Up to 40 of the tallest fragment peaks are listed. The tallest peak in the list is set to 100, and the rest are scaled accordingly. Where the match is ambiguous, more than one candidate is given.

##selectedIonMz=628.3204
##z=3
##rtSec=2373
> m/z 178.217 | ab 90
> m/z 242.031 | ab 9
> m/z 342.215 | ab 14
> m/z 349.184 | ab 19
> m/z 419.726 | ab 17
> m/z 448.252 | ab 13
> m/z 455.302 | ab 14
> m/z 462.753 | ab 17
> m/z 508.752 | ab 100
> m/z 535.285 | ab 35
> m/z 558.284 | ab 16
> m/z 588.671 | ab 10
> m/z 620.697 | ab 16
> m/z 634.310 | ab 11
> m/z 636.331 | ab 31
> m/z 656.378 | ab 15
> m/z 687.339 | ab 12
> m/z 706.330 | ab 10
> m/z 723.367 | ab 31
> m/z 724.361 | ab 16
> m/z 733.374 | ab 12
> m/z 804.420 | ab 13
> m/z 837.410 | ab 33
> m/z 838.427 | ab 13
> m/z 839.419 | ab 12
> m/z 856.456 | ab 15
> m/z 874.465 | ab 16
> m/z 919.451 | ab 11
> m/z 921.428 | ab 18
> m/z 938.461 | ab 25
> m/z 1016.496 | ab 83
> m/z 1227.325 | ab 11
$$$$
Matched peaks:
349.184,y3 +SSR
448.252,y4 +V
535.285,y5 +S
636.331,y6 +T
723.367,y7 +S
837.410,y8 +N
938.461,y9 +T
342.215,b2 +K[GG]V
455.302,b3 +L
874.465,b8
706.330,y7-NH3
921.428,y9-NH3
856.456,b8-H2O
Proposed sequence: K[GG]VLGSSTSATNSTSVSSR (prob. 99%)
Modified residues: a diglycine remnant of ubiquitin on K1 | Calculated mass: 1881.9392 Da | Intensity explained: 36% | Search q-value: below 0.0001 | Species: Homo sapiens | Order not shown by the fragments: K1-V2, G4-S8, S16-R18

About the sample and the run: The sample was sourced from Homo sapiens. For digestion, trypsin was used. The measurements used Orbitrap Fusion Lumos as the mass spectrometer and HCD for fragmentation.